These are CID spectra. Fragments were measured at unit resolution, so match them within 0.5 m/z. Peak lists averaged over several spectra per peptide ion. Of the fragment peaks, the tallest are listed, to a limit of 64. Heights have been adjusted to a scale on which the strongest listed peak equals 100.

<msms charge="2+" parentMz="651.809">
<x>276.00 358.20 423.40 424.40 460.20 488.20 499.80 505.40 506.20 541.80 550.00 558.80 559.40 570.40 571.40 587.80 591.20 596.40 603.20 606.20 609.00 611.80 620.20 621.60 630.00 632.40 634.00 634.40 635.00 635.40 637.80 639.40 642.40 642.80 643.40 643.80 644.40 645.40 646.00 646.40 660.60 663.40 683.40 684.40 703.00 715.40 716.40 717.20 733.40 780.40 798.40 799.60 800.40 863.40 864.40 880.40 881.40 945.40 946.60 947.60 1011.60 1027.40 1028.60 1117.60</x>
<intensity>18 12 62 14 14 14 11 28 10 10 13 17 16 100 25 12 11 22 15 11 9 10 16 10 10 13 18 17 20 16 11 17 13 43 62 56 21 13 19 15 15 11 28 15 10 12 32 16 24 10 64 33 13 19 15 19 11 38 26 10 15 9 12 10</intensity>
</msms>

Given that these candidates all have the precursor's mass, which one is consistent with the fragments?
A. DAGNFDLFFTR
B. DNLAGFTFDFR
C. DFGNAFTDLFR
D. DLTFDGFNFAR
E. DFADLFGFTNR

Choose A, DAGNFDLFFTR.

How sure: almost certain, 99%
Peaks accounted for:
276.00	y2
358.20	b4
423.40	y3
424.40	y3 13C
488.20	b5-NH3
505.40	b5
506.20	b5 13C
558.80	y9^2+
570.40	y4
571.40	y4 13C
603.20	b6-NH3
620.20	b6
642.80	parent-H2O^2+
683.40	y5
684.40	y5 13C
715.40	b7-H2O
716.40	b7-NH3
733.40	b7
780.40	y6-H2O
798.40	y6
799.60	y6 13C
863.40	b8-NH3
880.40	b8
881.40	b8 13C
945.40	y7
946.60	y7 13C
1027.40	b9